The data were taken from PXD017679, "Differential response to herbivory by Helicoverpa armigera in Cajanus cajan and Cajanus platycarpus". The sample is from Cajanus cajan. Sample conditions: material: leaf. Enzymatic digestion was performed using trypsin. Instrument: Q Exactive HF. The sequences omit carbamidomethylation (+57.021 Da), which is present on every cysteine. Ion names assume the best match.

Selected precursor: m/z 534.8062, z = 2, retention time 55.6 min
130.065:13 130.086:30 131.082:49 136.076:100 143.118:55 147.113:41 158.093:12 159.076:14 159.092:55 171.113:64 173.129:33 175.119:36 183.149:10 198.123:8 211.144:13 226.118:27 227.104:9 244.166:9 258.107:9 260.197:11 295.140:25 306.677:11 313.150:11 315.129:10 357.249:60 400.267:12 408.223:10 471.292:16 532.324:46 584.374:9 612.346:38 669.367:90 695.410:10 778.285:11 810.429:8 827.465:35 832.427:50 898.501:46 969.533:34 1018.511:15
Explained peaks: 147.113 is y1, 260.197 is y2, 357.249 is y3, 471.292 is y4, 584.374 is y5, 827.465 is y7, 898.501 is y8, 969.533 is y9, 171.113 is b2, 130.086 is y1-NH3, 695.410 is y6-NH3, 810.429 is y7-NH3, 143.118 is a2, 258.107 is AAD internal, 315.129 is ADQ internal
Likeliest peptide: VAADQLNPLK (0.99)
Modifications: none
Molecular formula: C47H81N13O15
Intensity explained: 38%
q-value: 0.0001
From protein: Phosphorylated carbohydrates phosphatase TM-1254 (KK1_013343, A0A151TIZ5)
Measured neutral mass: 1067.598 Da
Stretches of unproven order: D4-Q5